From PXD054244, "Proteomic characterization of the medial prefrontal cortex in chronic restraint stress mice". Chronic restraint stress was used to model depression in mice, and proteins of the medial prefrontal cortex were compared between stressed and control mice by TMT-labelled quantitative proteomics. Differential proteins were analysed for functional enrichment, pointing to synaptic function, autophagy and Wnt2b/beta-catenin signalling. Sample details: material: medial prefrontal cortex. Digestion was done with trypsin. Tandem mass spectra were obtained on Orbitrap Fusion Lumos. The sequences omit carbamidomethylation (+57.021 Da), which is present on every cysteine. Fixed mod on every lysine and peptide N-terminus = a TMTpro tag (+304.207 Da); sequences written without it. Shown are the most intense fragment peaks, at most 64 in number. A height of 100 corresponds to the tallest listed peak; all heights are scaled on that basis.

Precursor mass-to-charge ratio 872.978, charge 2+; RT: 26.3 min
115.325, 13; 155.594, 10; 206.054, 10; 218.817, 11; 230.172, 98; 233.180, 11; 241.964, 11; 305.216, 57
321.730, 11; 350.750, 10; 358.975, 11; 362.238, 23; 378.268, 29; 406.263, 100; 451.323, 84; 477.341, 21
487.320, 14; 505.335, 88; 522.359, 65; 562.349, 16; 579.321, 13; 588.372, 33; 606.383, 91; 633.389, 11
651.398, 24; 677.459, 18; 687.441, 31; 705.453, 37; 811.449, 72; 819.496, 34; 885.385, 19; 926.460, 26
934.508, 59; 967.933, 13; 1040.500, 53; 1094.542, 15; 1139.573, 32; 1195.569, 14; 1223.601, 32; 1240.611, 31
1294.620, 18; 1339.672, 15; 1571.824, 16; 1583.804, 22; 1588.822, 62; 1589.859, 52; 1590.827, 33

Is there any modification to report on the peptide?
The answer is no.

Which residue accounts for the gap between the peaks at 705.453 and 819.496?
The residue matching the gap of 114.043 is asparagine (N), residue mass 114.043.

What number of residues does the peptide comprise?
10 residues in total.

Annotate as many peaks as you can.
451.323,y1
522.359,y2
651.398,y3
926.460,y5
1040.500,y6
1139.573,y7
1240.611,y8
1339.672,y9
406.263,b1
505.335,b2
606.383,b3
705.453,b4
819.496,b5
934.508,b6
1094.542,b7
1223.601,b8
1294.620,b9
633.389,y3-H2O
487.320,b2-H2O
588.372,b3-H2O
687.441,b4-H2O
378.268,a1
477.341,a2
305.216,whole tag

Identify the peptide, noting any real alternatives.
#1 TVTVNDCEAK | 0.99

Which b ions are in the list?
b1, b2, b3, b4, b5, b6, b7, b8 and b9.

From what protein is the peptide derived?
Sodium- and chloride-dependent GABA transporter 3 (Slc6a11, P31650), residues 601 to 610.

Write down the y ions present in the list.
y1, y2, y3, y5, y6, y7, y8 and y9.